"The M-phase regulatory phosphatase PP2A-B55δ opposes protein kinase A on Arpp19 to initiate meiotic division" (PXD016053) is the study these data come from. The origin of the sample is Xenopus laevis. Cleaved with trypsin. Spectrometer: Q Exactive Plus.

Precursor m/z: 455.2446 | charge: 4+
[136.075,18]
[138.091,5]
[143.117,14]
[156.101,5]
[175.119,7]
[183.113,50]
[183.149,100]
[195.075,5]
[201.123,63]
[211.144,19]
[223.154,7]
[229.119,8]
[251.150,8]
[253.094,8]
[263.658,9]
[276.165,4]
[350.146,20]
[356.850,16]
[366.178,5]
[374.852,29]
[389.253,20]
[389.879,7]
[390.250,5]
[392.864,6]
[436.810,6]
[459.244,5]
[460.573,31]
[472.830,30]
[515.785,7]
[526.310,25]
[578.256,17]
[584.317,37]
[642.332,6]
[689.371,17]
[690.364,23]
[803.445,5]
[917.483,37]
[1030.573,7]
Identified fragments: imm. Y (136.075), y1 (175.119), internal PI-CO (183.149), a2 (201.123), internal PI (211.144), internal HI-CO (223.154), b2 (229.119), internal HI (251.150), internal DH (253.094), y4(2+) (263.658), y2 (276.165), internal PDH (350.146), internal DHI (366.178), y3 (389.253), y9(3+) (389.879), y7(2+) (459.244), y11(3+) (460.573), y8(2+) (515.785), y4 (526.310), internal PDHID (578.256), y9(2+) (584.317), y5 (689.371), y11(2+) (690.364), y7 (917.483), y8 (1030.573)
Ranked matches:
1. EVPIPDHIDIYHLTR	99%
Precursor error: +1.2 ppm | Explained intensity: 74%